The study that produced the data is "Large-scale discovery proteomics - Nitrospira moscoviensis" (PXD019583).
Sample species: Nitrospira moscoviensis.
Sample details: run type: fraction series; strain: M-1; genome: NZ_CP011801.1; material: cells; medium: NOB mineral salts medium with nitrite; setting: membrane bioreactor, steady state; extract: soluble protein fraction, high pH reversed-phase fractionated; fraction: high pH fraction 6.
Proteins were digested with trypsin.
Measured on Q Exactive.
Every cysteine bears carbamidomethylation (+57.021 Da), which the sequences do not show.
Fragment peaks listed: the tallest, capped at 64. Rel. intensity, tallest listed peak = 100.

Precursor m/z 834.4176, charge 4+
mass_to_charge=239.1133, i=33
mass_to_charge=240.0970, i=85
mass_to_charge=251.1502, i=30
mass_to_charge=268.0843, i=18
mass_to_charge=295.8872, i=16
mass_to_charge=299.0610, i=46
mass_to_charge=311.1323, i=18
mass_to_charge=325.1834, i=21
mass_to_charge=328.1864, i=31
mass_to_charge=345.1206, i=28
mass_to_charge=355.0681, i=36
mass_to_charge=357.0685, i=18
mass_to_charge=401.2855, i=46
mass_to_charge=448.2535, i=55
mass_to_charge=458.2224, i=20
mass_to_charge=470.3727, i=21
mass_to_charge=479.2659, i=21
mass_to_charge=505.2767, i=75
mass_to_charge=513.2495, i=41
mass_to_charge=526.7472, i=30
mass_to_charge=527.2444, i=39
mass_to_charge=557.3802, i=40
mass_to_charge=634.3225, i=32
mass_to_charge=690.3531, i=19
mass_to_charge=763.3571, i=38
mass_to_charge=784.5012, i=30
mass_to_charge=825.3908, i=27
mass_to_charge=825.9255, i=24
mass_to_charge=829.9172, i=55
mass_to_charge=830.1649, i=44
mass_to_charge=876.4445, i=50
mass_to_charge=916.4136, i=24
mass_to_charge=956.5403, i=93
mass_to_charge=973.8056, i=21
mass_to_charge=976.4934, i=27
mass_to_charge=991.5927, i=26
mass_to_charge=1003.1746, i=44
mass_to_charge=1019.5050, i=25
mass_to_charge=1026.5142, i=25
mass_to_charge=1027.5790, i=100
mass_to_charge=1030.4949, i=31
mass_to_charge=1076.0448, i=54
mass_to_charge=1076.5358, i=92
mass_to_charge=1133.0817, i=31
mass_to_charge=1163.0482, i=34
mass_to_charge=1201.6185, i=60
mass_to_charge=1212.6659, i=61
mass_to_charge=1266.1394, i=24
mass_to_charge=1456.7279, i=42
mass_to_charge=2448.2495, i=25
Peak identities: 448.25 y4, 505.28 y5 +G, 634.32 y6 +E, 763.36 y7 +E, 876.44 y8 +L, 1076.04 y19(2+), 1026.51 y27(3+), 825.39 y15-NH3(2+), 239.11 b2-H2O, 240.10 b2-NH3, 311.13 b3-NH3, 916.41 b8-NH3, 458.22 b8-H2O(2+), 526.75 b9-H2O(2+), 527.24 b9-NH3(2+), 825.93 b14-NH3(2+), 829.92 p-NH3(4+), 830.16 p-NH3(4+) iso1
Proposed sequence: QQAPEHLEHLTVQRPWGSYTVLEEGPGFK with an M+1 precursor
Match probability: 40%
Close rivals: QQAPEHLEHLTVQ[Deamidated]RPWGSYTVLEEGPGFK - 30%
Precursor neutral mass: 3333.641 Da (M+1 peak)